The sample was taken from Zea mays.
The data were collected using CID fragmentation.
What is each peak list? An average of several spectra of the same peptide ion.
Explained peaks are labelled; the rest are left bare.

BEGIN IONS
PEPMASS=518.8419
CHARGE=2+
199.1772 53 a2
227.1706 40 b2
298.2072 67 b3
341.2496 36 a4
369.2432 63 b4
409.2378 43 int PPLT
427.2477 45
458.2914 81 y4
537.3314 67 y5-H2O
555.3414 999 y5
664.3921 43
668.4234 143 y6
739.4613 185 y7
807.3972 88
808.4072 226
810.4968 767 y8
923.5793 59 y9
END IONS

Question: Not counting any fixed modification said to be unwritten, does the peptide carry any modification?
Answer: Negative.

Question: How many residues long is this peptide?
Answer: Residues: 10.

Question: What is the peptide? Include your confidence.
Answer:
1) IIAAIPPLTK 0.99

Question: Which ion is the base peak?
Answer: The signal at m/z 555.3414 corresponds to y5, namely the last 5 residues (PPLTK), charge 1+.

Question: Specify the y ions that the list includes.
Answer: y4, y5, y6, y7, y8 and y9.